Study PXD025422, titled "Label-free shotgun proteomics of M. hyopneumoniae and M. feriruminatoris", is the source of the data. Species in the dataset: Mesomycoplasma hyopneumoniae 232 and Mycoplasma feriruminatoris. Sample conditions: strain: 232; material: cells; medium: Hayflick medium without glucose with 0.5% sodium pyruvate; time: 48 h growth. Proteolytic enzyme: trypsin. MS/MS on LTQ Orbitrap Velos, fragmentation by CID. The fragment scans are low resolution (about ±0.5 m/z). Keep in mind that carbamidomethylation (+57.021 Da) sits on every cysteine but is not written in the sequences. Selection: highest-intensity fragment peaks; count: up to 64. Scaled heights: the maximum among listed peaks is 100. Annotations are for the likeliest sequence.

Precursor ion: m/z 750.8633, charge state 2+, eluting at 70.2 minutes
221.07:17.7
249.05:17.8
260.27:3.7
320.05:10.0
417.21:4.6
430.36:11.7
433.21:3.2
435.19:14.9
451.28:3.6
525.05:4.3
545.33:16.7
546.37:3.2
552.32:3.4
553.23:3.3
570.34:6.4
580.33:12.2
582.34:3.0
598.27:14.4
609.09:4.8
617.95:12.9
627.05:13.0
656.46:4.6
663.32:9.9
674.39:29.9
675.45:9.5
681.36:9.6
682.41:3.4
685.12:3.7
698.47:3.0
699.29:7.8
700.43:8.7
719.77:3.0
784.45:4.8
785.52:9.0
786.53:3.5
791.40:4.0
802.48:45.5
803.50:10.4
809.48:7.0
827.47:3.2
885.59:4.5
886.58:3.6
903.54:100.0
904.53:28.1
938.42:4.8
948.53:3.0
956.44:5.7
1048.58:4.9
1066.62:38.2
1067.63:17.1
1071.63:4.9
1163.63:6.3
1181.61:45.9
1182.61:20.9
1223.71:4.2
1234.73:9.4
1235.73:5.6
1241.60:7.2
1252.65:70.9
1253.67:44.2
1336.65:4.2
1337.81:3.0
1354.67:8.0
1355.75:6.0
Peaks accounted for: 260.27 = y2 +IK, 430.36 = y4 +GL, 545.33 = y5 +D, 674.39 = y6 +E, 802.48 = y7 +Q, 903.54 = y8 +T, 1066.62 = y9 +Y, 1181.61 = y10 +D, 1252.65 = y11 +A, 627.05 = y11++, 700.43 = y12++ +F, 249.05 = b2 +TF, 320.05 = b3 +A, 435.19 = b4 +D, 598.27 = b5 +Y, 699.29 = b6 +T, 827.47 = b7 +Q, 956.44 = b8 +E, 1241.60 = b11 +DGL, 1354.67 = b12 +I, 656.46 = y6-H2O, 784.45 = y7-H2O, 785.52 = y7-NH3, 885.59 = y8-H2O, 1048.58 = y9-H2O, 1163.63 = y10-H2O, 582.34 = y10-H2O++, 617.95 = y11-H2O++, 417.21 = b4-H2O, 580.33 = b5-H2O, 681.36 = b6-H2O, 809.48 = b7-H2O, 938.42 = b8-H2O, 1336.65 = b12-H2O, 221.07 = a2, 570.34 = a5, 546.37 = y5 13C, 675.45 = y6 13C, 682.41 = b6-H2O 13C, 786.53 = y7-NH3 13C, 803.50 = y7 13C, 904.53 = y8 13C, 1067.63 = y9 13C, 1182.61 = y10 13C, 1253.67 = y11 13C, 1337.81 = b12-H2O 13C, 1355.75 = b12 13C
Rank 1: TFADYTQEDGLIK
Confidence: firm, 99%
PTMs: none | Elemental formula: C67H101N15O24 | Calculated mass: 1499.7144 Da | Share of listed intensity explained: 91% | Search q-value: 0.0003 | Source protein: PDxFFG protein (mhp165, Q601N7) | Organism: Mesomycoplasma hyopneumoniae | Measured neutral mass: 1499.712 Da